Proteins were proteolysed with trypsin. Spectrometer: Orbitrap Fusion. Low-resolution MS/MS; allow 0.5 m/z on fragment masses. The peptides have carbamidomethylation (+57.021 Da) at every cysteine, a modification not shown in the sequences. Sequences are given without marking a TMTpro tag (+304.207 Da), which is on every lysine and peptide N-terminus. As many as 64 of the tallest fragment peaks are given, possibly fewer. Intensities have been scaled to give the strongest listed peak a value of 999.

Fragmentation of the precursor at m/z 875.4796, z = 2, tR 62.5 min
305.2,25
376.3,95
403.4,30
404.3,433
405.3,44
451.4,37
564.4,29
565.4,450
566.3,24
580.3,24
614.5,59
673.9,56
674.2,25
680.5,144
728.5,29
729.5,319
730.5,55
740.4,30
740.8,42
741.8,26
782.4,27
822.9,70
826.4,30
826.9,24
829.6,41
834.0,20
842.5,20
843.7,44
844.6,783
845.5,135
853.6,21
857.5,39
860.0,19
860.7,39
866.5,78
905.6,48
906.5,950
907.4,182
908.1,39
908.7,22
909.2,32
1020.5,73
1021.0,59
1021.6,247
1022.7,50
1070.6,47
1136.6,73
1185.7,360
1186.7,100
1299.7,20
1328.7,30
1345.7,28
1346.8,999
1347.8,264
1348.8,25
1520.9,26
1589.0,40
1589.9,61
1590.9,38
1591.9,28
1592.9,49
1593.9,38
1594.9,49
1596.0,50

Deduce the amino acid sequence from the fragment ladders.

For precursor m/z 875.4796 and charge 2+: neutral mass 1748.945 Da.

From a start of water plus a proton (19.018), the y ions read from the C-terminal end:
y1 451.4: +432.4 = K(+304.21)
y(n) 565.4: +114.0 = maybe N, or G + G
y(n) 680.5: +115.1 = D
y(n) 906.5: +226.0 = a gap that could be E + P, or L/I + L/I
y(n) 1021.6: +115.1 = D
y(n) 1136.6: +115.0 = D
y(n) 1346.8: +210.2 = a gap that could be L/I + P
Gap between the last y ion and the whole peptide (MH+): 403.2 = V with the terminal +304.21

Series: b; read from: N-terminus; start: a proton (1.007):
b1 404.3: +403.3 = V with the terminal +304.21
b3 614.5: +210.2 = a gap that could be L/I + P
b4 729.5: +115.0 = D
b5 844.6: +115.1 = D
b7 1070.6: +226.0 = a gap that could be E + P, or L/I + L/I
b8 1185.7: +115.1 = D
b(n) 1299.7: +114.0 = maybe N, or G + G
Delta (MH+ - H2O - last b): 432.2 = K(+304.21)

The steps fix V[210.2 Da]DD[226.0 Da]D[114.0 Da]K, where a mass stands for residues that they leave open.

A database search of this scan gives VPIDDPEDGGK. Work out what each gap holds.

210.2 = PI (calculated 210.137)
226.0 = PE (calculated 226.095)
114.0 = GG (calculated 114.043)
Peptide mass: 1748.944 Da (calculated).

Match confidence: 0.99
Fragment assignments:
a1 376.3
b1 404.3
y1 451.4
y3 565.4
y3 iso1 566.3
b3 614.5
y10++ 673.9
y4 680.5
b4 729.5
b4 iso1 730.5
b5-H2O 826.4
b5 844.6
b5 iso1 845.5
precursor-H2O++ 866.5
y6 906.5
y6 iso1 907.4
y7 1021.6
y7 iso1 1022.7
b7 1070.6
y8 1136.6
b8 1185.7
b8 iso1 1186.7
b10 1299.7
y10-H2O 1328.7
y10 1346.8
y10 iso1 1347.8